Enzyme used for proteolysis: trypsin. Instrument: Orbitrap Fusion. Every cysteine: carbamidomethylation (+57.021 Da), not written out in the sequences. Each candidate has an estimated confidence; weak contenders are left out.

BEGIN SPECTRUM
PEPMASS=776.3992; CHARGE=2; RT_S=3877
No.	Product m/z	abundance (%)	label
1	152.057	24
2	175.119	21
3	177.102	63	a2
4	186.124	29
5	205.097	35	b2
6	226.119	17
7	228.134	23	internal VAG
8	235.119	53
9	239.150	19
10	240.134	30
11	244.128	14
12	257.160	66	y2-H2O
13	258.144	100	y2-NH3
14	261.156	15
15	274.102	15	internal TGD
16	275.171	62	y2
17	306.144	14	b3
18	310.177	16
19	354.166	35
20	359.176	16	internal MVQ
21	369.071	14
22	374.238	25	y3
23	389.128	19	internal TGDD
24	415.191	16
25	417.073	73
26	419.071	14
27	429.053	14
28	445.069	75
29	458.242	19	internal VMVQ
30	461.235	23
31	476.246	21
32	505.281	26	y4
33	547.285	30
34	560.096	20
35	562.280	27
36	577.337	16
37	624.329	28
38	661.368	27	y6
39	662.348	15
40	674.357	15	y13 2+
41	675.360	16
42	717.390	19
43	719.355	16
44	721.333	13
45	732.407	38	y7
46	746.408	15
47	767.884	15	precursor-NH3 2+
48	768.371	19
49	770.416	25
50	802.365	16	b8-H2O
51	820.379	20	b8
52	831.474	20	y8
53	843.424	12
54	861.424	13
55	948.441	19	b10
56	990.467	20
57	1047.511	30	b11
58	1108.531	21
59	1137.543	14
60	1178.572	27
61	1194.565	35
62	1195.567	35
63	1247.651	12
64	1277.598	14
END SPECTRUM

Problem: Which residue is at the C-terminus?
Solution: K, that is, lysine.

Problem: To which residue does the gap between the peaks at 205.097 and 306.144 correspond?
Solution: The match is threonine (T): gap 101.047, residue mass 101.048.

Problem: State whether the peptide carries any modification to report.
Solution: No, none.

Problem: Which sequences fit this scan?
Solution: GFTGDDKVAGVMVQK
Reliability: strong
Alternatives: none

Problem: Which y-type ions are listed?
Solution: y2, y3, y4, y6, y7, y8 and y13.